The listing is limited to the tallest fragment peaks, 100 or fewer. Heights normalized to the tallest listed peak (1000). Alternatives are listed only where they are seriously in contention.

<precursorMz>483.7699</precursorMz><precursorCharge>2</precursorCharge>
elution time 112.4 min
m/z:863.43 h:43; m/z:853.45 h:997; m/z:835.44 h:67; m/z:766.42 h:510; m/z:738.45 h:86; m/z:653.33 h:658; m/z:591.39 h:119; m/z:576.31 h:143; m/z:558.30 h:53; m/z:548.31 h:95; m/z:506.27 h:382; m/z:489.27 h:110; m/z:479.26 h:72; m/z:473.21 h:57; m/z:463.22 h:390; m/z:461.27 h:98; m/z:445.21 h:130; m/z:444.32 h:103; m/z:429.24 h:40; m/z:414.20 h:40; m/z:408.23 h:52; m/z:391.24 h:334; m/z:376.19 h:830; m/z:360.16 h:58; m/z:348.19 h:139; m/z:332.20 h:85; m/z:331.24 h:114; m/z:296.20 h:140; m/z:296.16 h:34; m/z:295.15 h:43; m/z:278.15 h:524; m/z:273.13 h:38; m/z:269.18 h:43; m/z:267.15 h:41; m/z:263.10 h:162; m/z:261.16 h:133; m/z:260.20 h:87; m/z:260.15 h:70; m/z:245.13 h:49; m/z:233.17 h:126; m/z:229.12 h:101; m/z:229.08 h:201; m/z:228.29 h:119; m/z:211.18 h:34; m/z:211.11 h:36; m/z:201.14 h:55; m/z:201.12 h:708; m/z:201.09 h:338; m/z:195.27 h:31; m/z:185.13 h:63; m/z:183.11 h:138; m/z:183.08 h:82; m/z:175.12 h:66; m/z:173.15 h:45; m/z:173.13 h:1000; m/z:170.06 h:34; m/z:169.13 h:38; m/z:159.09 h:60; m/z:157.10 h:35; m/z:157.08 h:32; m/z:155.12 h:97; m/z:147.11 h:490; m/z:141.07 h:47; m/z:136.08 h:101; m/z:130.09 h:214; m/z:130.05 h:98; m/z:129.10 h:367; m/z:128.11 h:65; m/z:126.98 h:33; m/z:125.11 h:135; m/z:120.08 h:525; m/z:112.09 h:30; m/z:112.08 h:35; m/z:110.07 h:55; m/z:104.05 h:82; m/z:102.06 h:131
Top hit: LSLFDLMK [high]
Monoisotopic mass: 965.5256 Da
Mass error: -0.4 ppm
Share of listed intensity explained: 74%
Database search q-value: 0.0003
Protein's organism: Bombyx mori
Residues whose order the peaks leave open: none
Peak labels: 147.11 -> y_1; 278.15 -> y_2; 391.24 -> y_3; 506.27 -> y_4; 653.33 -> y_5; 766.42 -> y_6; 853.45 -> y_7; 201.12 -> b_2; 461.27 -> b_4; 576.31 -> b_5; 129.10 -> y_1-H2O; 130.09 -> y_1-NH3; 260.15 -> y_2-H2O; 835.44 -> y_7-H2O; 183.11 -> b_2-H2O; 296.20 -> b_3-H2O; 558.30 -> b_5-H2O; 173.13 -> a_2; 548.31 -> a_5; 229.12 -> int. DL; 233.17 -> int. LF-CO; 245.13 -> int. LM; 261.16 -> int. LF; 263.10 -> int. FD; 348.19 -> int. SLF; 360.16 -> int. DLM; 376.19 -> int. LFD; 463.22 -> int. SLFD; 489.27 -> int. LFDL; 104.05 -> Imm-M; 120.08 -> Imm-F

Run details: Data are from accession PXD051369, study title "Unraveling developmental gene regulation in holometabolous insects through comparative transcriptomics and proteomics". The sample was taken from Bombyx mori. Conditions of this sample: material: whole animal; time: egg, freshly laid (white); stage: egg. Digestion enzyme: trypsin. The fragmentation method was HCD, and the measurements were made on Orbitrap Exploris 480.